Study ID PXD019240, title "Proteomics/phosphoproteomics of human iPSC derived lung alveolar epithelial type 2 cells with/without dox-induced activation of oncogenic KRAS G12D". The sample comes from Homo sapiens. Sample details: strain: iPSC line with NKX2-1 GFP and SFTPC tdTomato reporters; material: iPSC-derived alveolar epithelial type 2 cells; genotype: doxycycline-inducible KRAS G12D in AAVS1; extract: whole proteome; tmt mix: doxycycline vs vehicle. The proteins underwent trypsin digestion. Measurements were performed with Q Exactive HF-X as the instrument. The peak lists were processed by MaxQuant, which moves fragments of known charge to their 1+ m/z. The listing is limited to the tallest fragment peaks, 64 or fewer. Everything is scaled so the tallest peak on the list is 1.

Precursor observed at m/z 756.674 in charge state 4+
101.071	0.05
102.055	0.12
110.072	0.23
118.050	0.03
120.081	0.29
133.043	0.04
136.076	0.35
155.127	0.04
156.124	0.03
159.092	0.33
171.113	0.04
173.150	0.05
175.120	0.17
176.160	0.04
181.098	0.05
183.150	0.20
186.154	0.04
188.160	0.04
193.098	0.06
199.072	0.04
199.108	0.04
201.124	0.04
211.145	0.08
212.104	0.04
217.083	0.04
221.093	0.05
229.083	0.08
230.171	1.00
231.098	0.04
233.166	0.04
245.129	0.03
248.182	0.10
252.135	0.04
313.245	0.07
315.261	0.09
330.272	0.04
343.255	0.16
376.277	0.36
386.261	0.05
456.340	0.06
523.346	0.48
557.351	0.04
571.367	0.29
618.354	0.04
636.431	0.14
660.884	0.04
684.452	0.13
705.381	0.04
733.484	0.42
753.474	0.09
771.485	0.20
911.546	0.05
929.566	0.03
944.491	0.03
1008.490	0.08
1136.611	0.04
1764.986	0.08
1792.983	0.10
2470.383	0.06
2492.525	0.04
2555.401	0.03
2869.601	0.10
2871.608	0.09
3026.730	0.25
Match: [TMT6plex]-LLDLSWTESC[Carbamidomethyl]K[TMT6plex]PTATEPLFK[TMT6plex] (90%)
Mods: a TMT 6/10/11-plex tag on the N-terminus, carbamidomethylation on C10, a TMT 6/10/11-plex tag on K11 and a TMT 6/10/11-plex tag on K20
Elemental formula: C130[13C]12H226N27[15N]3O39S
Calculated mass: 3022.6658 Da
Intensity explained: 55%
Protein: Protein mono-ADP-ribosyltransferase PARP4 (PARP4, Q9UKK3)
Organism: Homo sapiens
Annotation: {"376.28": "y1", "523.35": "y2", "636.43": "y3", "733.48": "y4", "343.26": "b1", "456.34": "b2", "571.37": "b3", "684.45": "b4", "771.49": "b5", "753.47": "b5-H2O", "315.26": "a1", "102.06": "imm(E)", "120.08": "imm(F)", "133.04": "imm(C(cam))", "159.09": "imm(W)", "230.17": "cleaved tag"}